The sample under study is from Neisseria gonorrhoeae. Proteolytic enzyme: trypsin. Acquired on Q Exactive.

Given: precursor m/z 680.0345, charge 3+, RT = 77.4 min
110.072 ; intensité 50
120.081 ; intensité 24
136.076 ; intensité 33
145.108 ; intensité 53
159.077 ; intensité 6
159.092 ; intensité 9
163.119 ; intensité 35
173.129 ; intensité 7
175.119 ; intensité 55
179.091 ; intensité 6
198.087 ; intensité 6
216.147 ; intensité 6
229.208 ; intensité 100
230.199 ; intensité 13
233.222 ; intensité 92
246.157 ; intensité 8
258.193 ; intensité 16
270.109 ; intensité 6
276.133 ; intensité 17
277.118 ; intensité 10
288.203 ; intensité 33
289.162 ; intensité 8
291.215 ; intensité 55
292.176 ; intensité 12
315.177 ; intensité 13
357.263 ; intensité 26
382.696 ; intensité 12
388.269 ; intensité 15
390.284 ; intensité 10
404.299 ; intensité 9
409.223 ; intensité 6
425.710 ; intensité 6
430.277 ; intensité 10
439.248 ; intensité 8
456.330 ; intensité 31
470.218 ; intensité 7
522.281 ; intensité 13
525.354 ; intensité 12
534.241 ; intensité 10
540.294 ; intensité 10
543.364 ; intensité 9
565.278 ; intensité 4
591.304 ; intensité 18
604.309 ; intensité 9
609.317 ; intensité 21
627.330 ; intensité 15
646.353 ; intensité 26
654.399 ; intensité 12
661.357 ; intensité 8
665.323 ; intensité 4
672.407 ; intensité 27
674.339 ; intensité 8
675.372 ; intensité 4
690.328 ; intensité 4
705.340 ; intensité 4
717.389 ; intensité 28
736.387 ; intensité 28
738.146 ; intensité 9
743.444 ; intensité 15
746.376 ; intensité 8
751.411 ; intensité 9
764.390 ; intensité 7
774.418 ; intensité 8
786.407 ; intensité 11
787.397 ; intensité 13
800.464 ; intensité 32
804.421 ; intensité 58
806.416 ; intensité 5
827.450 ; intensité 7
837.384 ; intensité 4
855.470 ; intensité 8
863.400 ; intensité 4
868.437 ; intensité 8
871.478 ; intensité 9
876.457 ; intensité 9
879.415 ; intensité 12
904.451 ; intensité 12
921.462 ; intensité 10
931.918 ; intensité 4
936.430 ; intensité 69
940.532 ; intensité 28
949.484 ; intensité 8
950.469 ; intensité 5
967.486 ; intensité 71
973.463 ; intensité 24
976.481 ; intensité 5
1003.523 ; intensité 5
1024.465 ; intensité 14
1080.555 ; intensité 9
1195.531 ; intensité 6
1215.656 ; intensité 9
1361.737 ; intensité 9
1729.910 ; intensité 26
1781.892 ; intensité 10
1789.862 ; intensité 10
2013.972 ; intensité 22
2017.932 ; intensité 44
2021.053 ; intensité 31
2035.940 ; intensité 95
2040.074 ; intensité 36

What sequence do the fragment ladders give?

Neutral precursor mass: 2037.082 Da, from m/z 680.0345 at charge 3+.

Beginning at water plus a proton (19.018), read the y ions from the C-terminus:
y1 175.119: +156.101 = R
y2 246.157: +71.038 = A
y4 430.277: +184.120 = a gap that may be A + L/I (this step gives no order)
y6 646.353: +216.076 = a gap that may be D + T, or E + S (this step gives no order)
y7 717.389: +71.036 = A
y8 804.421: +87.032 = S
y9 967.486: +163.065 = Y
Between the last y ion and the whole peptide (MH+): 1070.60 = an open gap

b series, read from the N-terminus, starting from a proton (1.007):
b1 258.193: +257.186 = L/I with the terminal +144.10
b2 357.263: +99.070 = V
b3 456.330: +99.067 = V
b4 543.364: +87.034 = S
b5 672.407: +129.043 = E
b6 743.444: +71.037 = A
b7 800.464: +57.020 = G

Between the cleavages of b 800.464 and y 967.486, by the precursor mass: 271.15 = a gap that may be D + R (this step gives no order)

So far the sequence reads [+144.1021]-LVVSEAG(271.15 Da)YSA(216.076 Da)(184.120 Da)AR, with masses in place of the unread parts. L is written for L/I.

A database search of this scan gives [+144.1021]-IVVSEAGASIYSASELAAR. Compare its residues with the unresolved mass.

ASI weighs 271.153, for the gap of 271.15.
SE weighs 216.075, for the gap of 216.076.
LA weighs 184.121, for the gap of 184.120.
Peptide mass: 2037.086 Da (calculated).

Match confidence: near certain, 99%
Peak annotations:
  175.119 y1
  246.157 y2
  430.277 y4
  646.353 y6
  717.389 y7
  804.421 y8
  967.486 y9
  258.193 b1
  357.263 b2
  456.330 b3
  543.364 b4
  672.407 b5
  743.444 b6
  800.464 b7
  786.407 y8-H2O
  787.397 y8-NH3
  949.484 y9-H2O
  950.469 y9-NH3
  525.354 b4-H2O
  654.399 b5-H2O
  940.532 b9-H2O
  230.199 a1
  136.076 imm(Y)
  145.108 cleaved tag